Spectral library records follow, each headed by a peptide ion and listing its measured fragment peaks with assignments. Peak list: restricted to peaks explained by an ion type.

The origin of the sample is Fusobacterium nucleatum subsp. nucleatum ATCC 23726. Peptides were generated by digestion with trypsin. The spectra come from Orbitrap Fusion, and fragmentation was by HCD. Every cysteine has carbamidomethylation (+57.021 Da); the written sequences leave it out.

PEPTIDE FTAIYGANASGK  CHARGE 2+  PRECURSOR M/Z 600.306
(120.081 999) "immonium F"; (129.102 696) "y1-H2O"; (130.086 437) "y1-NH3"; (136.076 708) "immonium Y"; (147.113 751) "y1"; (187.108 374) "y2-NH3"; (204.135 178) "y2"; (221.129 350) "a2"; (231.113 753) "b2-H2O"; (249.124 181) "b2";
(291.167 196) "y3"; (302.151 484) "b3-H2O"; (362.205 143) "y4"; (476.248 132) "y5"; (604.306 338) "y7"; (767.370 530) "y8"; (880.454 103) "y9"; (951.490 102) "y10"
Match confidence: near certain

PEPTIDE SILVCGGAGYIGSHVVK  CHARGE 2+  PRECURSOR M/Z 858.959
(147.113 129) "y1"; (173.129 487) "a2"; (201.124 999) "b2"; (246.182 77) "y2"; (275.081 181) "int(CGG)"; (314.208 895) "b3"; (381.189 99) "int(GSHV)"; (413.277 99) "b4"; (482.310 143) "y4"; (626.364 328) "y6";
(739.448 184) "y7"; (902.510 83) "y8"; (959.533 308) "y9"; (1030.570 96) "y10"; (1087.591 174) "y11"; (1144.613 503) "y12"; (1304.643 589) "y13"; (1403.714 145) "y14"
Match confidence: near certain

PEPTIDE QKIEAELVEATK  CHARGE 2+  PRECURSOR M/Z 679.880
(129.102 999) "y1-H2O"; (130.086 185) "y1-NH3"; (147.113 355) "y1"; (201.087 81) "int(EA)"; (215.139 67) "int(IE-CO)"; (229.118 79) "int(VE)"; (239.151 610) "b2-H2O"; (240.135 614) "b2-NH3"; (243.134 97) "int(IE)"; (248.161 246) "y2";
(301.188 217) "y3-H2O"; (314.172 124) "int(IEA)"; (319.198 253) "y3"; (330.130 122) "int(EAE)"; (341.183 110) "b6-H2O 2+"; (352.235 95) "b3-H2O"; (353.219 175) "b3-NH3"; (370.246 163) "b3"; (430.231 116) "y4-H2O"; (443.215 180) "int(IEAE)";
(448.242 297) "y4"; (547.310 184) "y5"; (660.395 139) "y6"; (789.440 174) "y7"; (794.443 78) "b7-H2O"; (860.476 316) "y8"; (893.511 76) "b8-H2O"; (971.508 108) "y9-H2O"; (989.519 339) "y9"; (1022.553 75) "b9-H2O";
(1102.602 286) "y10"
Match confidence: near certain

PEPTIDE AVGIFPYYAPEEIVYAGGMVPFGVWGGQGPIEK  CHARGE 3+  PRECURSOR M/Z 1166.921
(171.113 77) "b2"; (217.134 155) "int(FP-CO)"; (227.103 72) "int(PE)"; (228.135 175) "b3"; (235.108 65) "int(YA)"; (245.129 121) "int(FP)"; (258.145 81) "y2-H2O"; (261.124 80) "int(PY)"; (276.156 106) "y2"; (302.151 212) "int(PFG)";
(313.224 209) "a4"; (318.182 87) "int(GIF)"; (341.219 171) "b4"; (356.146 229) "int(PEE)"; (401.219 161) "int(VPFG)"; (424.188 129) "int(PYY)"; (460.293 128) "a5"; (469.230 147) "int(PEEI)"; (486.293 165) "y4"; (488.288 167) "b5";
(495.225 148) "int(PYYA)"; (543.315 305) "y5"; (568.299 126) "int(PEEIV)"; (587.299 74) "int(PFGVW)"; (654.349 60) "y6-NH3"; (686.358 111) "y13 2+"; (728.395 212) "y7"; (731.363 63) "int(PEEIVY)"; (785.417 470) "y8"; (911.468 133) "b8";
(971.496 527) "y9"; (982.504 249) "b9"; (1070.565 75) "y10"; (1127.586 245) "y11"; (1274.654 77) "y12"; (1337.644 273) "b12"; (1353.689 57) "y13-H2O"; (1354.688 83) "y13-NH3"; (1371.707 999) "y13"; (1450.727 151) "b13";
(1470.775 75) "y14"; (1549.795 80) "b14"
Match confidence: near certain